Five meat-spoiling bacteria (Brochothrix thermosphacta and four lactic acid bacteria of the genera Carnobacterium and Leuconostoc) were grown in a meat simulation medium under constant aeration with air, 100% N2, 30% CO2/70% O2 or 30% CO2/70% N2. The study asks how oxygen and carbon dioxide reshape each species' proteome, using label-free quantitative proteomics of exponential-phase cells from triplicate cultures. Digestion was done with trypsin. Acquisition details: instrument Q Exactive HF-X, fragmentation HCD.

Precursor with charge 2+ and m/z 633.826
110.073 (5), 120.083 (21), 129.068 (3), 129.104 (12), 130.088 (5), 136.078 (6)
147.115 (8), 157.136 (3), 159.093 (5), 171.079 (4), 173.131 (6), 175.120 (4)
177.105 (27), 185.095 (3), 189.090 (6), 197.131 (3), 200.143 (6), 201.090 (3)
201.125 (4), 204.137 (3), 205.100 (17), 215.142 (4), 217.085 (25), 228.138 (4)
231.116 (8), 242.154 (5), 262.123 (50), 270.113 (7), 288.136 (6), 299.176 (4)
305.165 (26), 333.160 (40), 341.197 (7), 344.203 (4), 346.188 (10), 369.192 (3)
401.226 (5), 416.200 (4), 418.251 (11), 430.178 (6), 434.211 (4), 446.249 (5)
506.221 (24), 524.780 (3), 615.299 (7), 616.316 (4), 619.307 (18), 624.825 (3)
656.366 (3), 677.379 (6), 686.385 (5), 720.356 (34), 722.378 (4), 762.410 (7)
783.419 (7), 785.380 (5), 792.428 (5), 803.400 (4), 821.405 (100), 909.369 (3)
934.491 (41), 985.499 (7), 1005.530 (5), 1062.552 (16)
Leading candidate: GFGAITTLC[+57.0215]GGGR (confidence 99%)
Modified residues: carbamidomethylation on C9
Calculated monoisotopic mass: 1265.6187 Da
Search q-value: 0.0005
Measured neutral mass: 1265.637 Da
Stretches of unproven order: G1-F2
Peak identities:
mz,ion
120.083,immonium F
129.068,int. GA
175.120,y1
177.105,a2
197.131,int. IT-H2O
205.100,b2
215.142,int. IT
242.154,int. GAI
262.123,b3
305.165,a4
333.160,b4
346.188,y4
418.251,a5
446.249,b5
506.221,y5
619.307,y6
624.825,parent-H2O^2
720.356,y7
803.400,y8-H2O
821.405,y8
934.491,y9
1005.530,y10
1062.552,y11